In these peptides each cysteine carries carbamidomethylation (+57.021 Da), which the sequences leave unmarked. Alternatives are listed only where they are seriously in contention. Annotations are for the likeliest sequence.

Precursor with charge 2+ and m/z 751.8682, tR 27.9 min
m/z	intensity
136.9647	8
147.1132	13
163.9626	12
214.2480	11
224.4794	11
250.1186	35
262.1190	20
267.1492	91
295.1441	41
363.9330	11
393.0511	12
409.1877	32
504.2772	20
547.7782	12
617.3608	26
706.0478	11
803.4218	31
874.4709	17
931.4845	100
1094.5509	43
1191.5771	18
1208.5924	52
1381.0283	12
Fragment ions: {"147.1132": "y1+", "262.1190": "int. FN", "267.1492": "a2+", "295.1441": "b2+", "409.1877": "b3+", "504.2772": "y4+", "547.7782": "y10++", "617.3608": "y5+", "803.4218": "y7+", "874.4709": "y8+", "931.4845": "y9+", "1094.5509": "y10+", "1208.5924": "y11+"}
Sequences that fit:
- FFNYGAADINKDK (0.99)
Theoretical neutral mass: 1501.7201 Da
Precursor error: +1.1 ppm
Explained intensity: 78%
Bond coverage: 8 of 12
Taxon: Flavobacterium johnsoniae
Measured neutral mass: 1501.722 Da
Residues the ladder does not order: A7-D8, N10-D12

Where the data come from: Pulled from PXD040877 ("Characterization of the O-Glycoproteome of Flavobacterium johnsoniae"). The sample is from Flavobacterium johnsoniae UW101. Recorded for this sample: strain: UW101; extract: SDS-PAGE gel bands, trypsin digest. Digestion enzyme: trypsin. The data come from Orbitrap Fusion Lumos.